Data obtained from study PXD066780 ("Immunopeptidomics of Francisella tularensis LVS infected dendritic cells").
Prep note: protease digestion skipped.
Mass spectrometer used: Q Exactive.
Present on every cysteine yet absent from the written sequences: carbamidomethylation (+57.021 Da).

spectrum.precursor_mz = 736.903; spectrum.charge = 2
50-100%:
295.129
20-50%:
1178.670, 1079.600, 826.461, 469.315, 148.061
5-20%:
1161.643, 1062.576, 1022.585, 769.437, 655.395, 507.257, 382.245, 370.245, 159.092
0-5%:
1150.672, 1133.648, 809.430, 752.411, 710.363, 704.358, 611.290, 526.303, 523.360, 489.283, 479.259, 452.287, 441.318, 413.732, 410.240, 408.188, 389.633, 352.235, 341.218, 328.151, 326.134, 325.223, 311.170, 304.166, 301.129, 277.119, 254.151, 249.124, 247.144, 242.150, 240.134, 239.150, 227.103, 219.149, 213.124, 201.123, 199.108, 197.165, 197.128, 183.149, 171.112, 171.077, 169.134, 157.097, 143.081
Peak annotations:
148.061	y1 +E
295.129	y2 +F
704.358	y7
370.245	b3 +KQI
469.315	b4 +V
655.395	b5 +W
769.437	b6 +N
826.461	b7 +G
413.732	b7^2
1022.585	b9 +PV
1079.600	b10 +G
1178.670	b11 +V
277.119	y2-H2O
239.150	b2-H2O
240.134	b2-NH3
352.235	b3-H2O
452.287	b4-NH3
752.411	b6-NH3
809.430	b7-NH3
1062.576	b10-NH3
1161.643	b11-NH3
441.318	a4
1150.672	a11
157.097	VG internal
169.134	PV-CO internal
197.128	PV internal
219.149	VF-CO internal
242.150	QI internal
247.144	VF internal
254.151	GPV internal
301.129	WN internal
304.166	GVF internal
311.170	GPVG internal
341.218	QIV internal
159.092	W immonium
Best hit: KQIVWNGPVGVFE, 99%
Mods: none | Monoisotopic mass: 1471.7823 Da | Intensity explained: 83% | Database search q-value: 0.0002 | Protein: Phosphoglycerate kinase 1 (Pgk1, P09411) | Position in protein: 332-344 | Taxon: Mus musculus | Neutral mass: 1471.791 Da | Stretches of unproven order: K1-I3, P8-V9